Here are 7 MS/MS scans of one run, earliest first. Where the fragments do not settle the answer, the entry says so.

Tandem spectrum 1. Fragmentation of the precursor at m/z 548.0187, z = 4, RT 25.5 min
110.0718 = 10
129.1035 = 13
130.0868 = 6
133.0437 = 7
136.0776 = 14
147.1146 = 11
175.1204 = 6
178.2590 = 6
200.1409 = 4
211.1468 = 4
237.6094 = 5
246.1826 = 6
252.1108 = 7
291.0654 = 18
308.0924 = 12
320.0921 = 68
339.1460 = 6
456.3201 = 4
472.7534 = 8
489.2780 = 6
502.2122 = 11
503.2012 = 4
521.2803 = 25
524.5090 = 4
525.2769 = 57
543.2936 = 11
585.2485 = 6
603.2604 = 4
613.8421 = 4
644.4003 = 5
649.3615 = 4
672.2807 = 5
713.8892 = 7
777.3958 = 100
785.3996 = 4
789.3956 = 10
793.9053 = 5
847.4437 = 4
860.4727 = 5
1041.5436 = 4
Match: HNSYTC[Carbamidomethyl]EATHKTS[Formyl]TSPIVK
ID confidence: uncertain, 55%
Alternatives: HNSYTC[Carbamidomethyl]EATHKT[Formyl]STSPIVK, outside chance, 25%
Neutral mass: 2188.046 Da
Ion assignments, taking the likeliest candidate: immonium H at 110.0718, y1-H2O+ at 129.1035, y1-NH3+ at 130.0868, immonium C(cam) at 133.0437, immonium Y at 136.0776, y1+ at 147.1146, y2+ at 246.1826, b2+ at 252.1108, b3+ at 339.1460, y4+ at 456.3201, b4+ at 502.2122, b5-H2O+ at 585.2485, b5+ at 603.2604, y11++ at 613.8421, y6+ at 644.4003, y12++ at 649.3615, y13++ at 713.8892, y14-NH3++ at 785.3996, y14++ at 793.9053, y8+ at 860.4727

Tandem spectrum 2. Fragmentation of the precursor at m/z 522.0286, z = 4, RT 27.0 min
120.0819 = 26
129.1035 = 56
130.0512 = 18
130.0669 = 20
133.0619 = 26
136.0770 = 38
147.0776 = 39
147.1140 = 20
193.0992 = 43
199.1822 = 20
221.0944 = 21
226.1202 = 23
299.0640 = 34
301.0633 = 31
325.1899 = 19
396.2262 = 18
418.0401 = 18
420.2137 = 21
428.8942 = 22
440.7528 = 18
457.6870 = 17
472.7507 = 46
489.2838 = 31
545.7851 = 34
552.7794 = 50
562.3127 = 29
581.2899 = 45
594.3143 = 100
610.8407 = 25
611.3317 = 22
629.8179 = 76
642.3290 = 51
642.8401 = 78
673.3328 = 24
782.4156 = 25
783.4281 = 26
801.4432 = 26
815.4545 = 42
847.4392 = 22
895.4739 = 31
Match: [Formyl]-APQVYTIPPPKEQM[Oxidation]AKDK
ID confidence: outside chance, 25%
Alternatives: APQVYT[Formyl]IPPPKEQM[Oxidation]AKDK, outside chance, 10%
Neutral mass: 2084.085 Da
Ion assignments, taking the likeliest candidate: y1-H2O+ at 129.1035, immonium Y at 136.0770, y1+ at 147.1140, int PQV at 325.1899, y11+++ at 428.8942, y9++ at 545.7851, y10-CH4SO++ at 562.3127, y10++ at 594.3143, b11++ at 610.8407, y11++ at 642.8401

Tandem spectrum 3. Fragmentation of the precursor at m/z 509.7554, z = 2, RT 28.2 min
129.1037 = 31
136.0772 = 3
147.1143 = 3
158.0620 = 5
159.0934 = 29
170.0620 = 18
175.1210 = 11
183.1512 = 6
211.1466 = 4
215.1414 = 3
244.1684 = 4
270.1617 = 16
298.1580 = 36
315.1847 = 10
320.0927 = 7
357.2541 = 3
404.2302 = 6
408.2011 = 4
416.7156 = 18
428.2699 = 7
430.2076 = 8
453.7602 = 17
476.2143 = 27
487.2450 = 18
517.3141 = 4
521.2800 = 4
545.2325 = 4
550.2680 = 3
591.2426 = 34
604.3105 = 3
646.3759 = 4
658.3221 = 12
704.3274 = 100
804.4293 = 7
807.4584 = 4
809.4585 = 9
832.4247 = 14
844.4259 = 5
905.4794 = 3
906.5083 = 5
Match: WKIDGS[Formyl]ER
ID confidence: probable, 85%
Alternatives: none found
Modified residues: formylation on S6 | Bonds covered: 5 of 7 | Neutral mass: 1017.496 Da
Ion assignments: immonium W at 159.0934, y1+ at 175.1210, b2-NH3+ at 298.1580, b2+ at 315.1847, y7-NH3++ at 408.2011, y7++ at 416.7156, b3+ at 428.2699, y4+ at 476.2143, y5+ at 591.2426, y6+ at 704.3274, y7+ at 832.4247

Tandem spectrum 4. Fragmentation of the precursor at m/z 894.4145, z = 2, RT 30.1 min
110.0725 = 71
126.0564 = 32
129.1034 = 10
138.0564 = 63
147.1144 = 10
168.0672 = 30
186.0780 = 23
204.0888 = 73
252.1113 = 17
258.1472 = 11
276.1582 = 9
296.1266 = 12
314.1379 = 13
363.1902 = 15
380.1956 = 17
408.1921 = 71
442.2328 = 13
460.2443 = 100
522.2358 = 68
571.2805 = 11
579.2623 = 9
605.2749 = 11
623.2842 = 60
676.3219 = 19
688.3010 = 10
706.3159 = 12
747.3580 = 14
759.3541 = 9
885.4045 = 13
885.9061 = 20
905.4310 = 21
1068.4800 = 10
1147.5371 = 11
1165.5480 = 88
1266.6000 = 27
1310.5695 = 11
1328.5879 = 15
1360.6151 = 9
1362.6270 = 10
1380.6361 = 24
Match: [Formyl]-ELHNTPYGTASEPSEK
ID confidence: probable, 90%
Alternatives: none found
Modified residues: formylation on the N-terminus | Bonds covered: 11 of 15 | Neutral mass: 1786.814 Da
Ion assignments: immonium H at 110.0725, y1-H2O+ at 129.1034, y1+ at 147.1144, int HN at 252.1113, y2-H2O+ at 258.1472, y2+ at 276.1582, int SEP-H2O at 296.1266, int SEP at 314.1379, y3+ at 363.1902, a3+ at 380.1956, b3+ at 408.1921, y4-H2O+ at 442.2328, y4+ at 460.2443, b4+ at 522.2358, y5-H2O+ at 571.2805, b5-H2O+ at 605.2749, b5+ at 623.2842, y6+ at 676.3219, y7+ at 747.3580, y14++ at 759.3541, prec-H2O++ at 885.4045, prec-NH3++ at 885.9061, y9+ at 905.4310, y11-H2O+ at 1147.5371, y11+ at 1165.5480, y12+ at 1266.6000, b12-H2O+ at 1310.5695, b12+ at 1328.5879, y13-H2O+ at 1362.6270, y13+ at 1380.6361

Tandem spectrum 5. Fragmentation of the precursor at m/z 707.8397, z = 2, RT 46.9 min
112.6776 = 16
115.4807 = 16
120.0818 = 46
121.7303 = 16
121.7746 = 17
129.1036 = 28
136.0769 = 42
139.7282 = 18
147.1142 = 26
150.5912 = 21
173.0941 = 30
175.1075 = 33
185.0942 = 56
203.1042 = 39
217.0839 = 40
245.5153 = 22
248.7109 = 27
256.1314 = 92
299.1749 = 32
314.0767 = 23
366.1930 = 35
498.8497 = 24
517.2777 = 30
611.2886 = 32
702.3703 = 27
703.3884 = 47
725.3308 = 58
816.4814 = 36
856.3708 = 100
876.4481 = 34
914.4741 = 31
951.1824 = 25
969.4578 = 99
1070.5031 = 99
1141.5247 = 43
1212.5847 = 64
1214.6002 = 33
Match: TTAATLMNAYS[Formyl]SR
ID confidence: uncertain, 45%
Alternatives: TTAATLMNAYSS[Formyl]R, uncertain, 45%
Neutral mass: 1413.665 Da
Ion assignments, taking the likeliest candidate: immonium Y at 136.0769, int TA at 173.0941, a2+ at 175.1075, b2-H2O+ at 185.0942, b2+ at 203.1042, b3-H2O+ at 256.1314, y5+ at 611.2886, y6+ at 725.3308, y7+ at 856.3708, y8+ at 969.4578, y9+ at 1070.5031, y11+ at 1212.5847

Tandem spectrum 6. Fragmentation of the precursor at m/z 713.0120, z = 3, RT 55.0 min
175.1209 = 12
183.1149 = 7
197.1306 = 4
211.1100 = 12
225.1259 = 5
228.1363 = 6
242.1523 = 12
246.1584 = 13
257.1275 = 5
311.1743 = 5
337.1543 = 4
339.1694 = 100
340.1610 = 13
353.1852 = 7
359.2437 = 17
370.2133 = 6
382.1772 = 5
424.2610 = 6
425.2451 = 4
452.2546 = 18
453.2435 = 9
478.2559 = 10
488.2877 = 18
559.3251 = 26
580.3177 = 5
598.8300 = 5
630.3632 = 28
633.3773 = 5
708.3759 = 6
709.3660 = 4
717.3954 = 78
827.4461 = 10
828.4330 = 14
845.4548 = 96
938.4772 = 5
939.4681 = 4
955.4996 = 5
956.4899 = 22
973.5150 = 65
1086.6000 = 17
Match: unknown
Neutral mass: 2136.014 Da

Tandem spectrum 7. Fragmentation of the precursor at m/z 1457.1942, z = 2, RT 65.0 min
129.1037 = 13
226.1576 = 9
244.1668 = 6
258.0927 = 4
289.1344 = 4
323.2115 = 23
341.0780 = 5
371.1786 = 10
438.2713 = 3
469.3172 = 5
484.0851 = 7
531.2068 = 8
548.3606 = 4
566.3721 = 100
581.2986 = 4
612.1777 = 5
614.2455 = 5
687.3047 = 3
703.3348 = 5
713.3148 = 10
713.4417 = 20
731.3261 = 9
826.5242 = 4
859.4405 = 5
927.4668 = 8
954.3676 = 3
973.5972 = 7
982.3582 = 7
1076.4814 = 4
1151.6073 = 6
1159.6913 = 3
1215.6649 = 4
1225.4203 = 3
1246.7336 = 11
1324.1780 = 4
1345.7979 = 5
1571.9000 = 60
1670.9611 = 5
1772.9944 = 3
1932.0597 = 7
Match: DC[Carbamidomethyl]GC[Trioxidation]KPC[Carbamidomethyl]IC[Carbamidomethyl]TVPEVSSVFIFPPKPK
ID confidence: probable, 85%
Alternatives: none found
Modified residues: carbamidomethylation on C2, trioxidation on C4, carbamidomethylation on C7 and carbamidomethylation on C9 | Bonds covered: 14 of 24 | Neutral mass: 2912.374 Da
Ion assignments: y1-H2O+ at 129.1037, y2-H2O+ at 226.1576, y2+ at 244.1668, int PC[Carbamidomethyl] at 258.0927, int PPK at 323.2115, int PC[Carbamidomethyl]I at 371.1786, y4+ at 469.3172, b4+ at 484.0851, int PC[Carbamidomethyl]IC[Carbamidomethyl] at 531.2068, y5+ at 566.3721, b5+ at 612.1777, y6+ at 713.4417, int PC[Carbamidomethyl]IC[Carbamidomethyl]TV at 731.3261, y7+ at 826.5242, y8+ at 973.5972, b8+ at 982.3582, y20++ at 1151.6073, y10+ at 1159.6913, y21++ at 1215.6649, b10-H2O+ at 1225.4203, y11+ at 1246.7336, y12+ at 1345.7979, y14+ at 1571.9000, y15+ at 1670.9611, y17+ at 1932.0597

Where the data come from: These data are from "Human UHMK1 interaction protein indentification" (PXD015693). This sample is of Homo sapiens origin. Sample conditions: strain: HEK293T; material: cells; extract: anti-Flag M2 immunoprecipitate, SDS-PAGE gel; method: LCQ Classic ion trap MS/MS. Proteolysis was carried out with trypsin. Fragmentation mode: HCD.